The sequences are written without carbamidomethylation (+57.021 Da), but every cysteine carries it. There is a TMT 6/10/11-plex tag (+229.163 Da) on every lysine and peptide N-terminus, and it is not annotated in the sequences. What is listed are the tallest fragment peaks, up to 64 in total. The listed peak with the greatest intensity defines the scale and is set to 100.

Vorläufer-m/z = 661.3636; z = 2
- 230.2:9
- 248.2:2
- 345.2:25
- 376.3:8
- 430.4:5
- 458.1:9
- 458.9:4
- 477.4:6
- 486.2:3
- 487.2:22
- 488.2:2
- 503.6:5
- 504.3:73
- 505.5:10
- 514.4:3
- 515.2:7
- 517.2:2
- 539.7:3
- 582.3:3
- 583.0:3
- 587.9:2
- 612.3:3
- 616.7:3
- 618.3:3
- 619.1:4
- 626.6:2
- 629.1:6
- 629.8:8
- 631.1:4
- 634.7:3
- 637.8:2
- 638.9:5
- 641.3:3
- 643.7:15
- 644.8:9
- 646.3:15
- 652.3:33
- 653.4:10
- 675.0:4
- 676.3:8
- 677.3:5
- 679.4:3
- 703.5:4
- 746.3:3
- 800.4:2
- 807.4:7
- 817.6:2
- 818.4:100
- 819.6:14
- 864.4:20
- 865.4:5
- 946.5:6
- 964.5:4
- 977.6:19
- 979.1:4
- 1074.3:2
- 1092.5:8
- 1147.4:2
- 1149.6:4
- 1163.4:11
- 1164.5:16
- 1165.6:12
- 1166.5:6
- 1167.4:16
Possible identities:
1) DLGMGDQK: near certain
Elemental formula: C50[13C]8H98N12[15N]2O18S; Monoisotopic mass: 1320.7113 Da; Mass error: +1.0 ppm; Intensity explained: 63%; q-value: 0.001; Precursor neutral mass: 1320.713 Da
Identified fragments: 345.2: b1+, 376.3: y1+, 430.4: a2+, 458.1: b2+, 487.2: a3+ or y2-NH3+, 504.3: y2+, 505.5: y2+ 13C, 515.2: b3+, 646.3: b4+, 652.3: precursor-H2O++, 676.3: y4+, 703.5: b5+, 800.4: b6-H2O+, 807.4: y5+, 818.4: b6+, 819.6: b6+ 13C, 864.4: y6+, 865.4: y6+ 13C, 946.5: b7+, 977.6: y7+

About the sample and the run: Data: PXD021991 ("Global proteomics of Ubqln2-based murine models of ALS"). Species listed for the study: Homo sapiens and Mus musculus. Conditions of this sample: material: hippocampus; tmt channels: Ubqln2 knockout and wild type littermates mixed; method: TMT10-plex SPS-MS3, Orbitrap Fusion; fraction: 3. Proteolysis: trypsin. Fragmentation | CID. Fragments were measured at unit resolution, so match them within 0.5 m/z.